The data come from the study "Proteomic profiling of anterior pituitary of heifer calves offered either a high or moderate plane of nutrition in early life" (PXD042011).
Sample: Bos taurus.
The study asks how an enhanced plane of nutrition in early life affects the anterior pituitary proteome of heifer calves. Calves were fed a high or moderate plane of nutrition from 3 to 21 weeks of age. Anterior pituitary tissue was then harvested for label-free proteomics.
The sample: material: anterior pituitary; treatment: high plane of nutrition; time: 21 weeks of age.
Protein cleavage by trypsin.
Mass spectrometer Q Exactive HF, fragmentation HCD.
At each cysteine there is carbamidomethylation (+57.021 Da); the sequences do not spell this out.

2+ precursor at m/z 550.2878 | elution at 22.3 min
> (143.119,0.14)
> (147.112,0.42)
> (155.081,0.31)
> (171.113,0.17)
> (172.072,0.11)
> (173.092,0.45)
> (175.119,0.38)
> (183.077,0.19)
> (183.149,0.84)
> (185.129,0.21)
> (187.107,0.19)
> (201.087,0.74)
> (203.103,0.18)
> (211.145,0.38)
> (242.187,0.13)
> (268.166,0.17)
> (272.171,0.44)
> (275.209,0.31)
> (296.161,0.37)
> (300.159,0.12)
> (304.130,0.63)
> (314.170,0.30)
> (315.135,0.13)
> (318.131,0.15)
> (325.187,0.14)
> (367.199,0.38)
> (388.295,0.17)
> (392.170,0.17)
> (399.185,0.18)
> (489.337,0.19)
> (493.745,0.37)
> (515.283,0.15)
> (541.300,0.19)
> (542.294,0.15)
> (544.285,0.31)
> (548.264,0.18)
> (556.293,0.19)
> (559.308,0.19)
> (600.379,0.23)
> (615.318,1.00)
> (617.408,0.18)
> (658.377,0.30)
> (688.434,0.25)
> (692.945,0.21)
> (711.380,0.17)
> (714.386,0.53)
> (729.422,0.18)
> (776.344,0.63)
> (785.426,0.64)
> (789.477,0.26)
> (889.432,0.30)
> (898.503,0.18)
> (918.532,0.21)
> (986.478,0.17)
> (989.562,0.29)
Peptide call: IPLNNGVGCR [confident]
Mass error: +0.6 ppm; Intensity explained: 22%; Cleavages seen: 6 of 9; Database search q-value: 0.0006; Source protein: Endoplasmic reticulum-Golgi intermediate compartment protein (ERGIC1, A0AAA9T3D4); Position in protein: 111-120; Neutral mass: 1098.561 Da; Stretches of unproven order: G6-V7, G8-C9
Assigned peaks: y1 (175.119); a2 (183.149); b2 (211.145); int(PLN) (325.187); y3 (392.170); y9^2 (493.745); y5 (548.264); y7 (776.344); y8 (889.432); y9 (986.478)
Likely co-fragmented peptide: EALAVANGTPR (2+, m/z 549.80): b2 (201.087); y2 (272.171); b3 (314.170); y5 (544.285); y6 (615.318); y7 (714.386); y8 (785.426)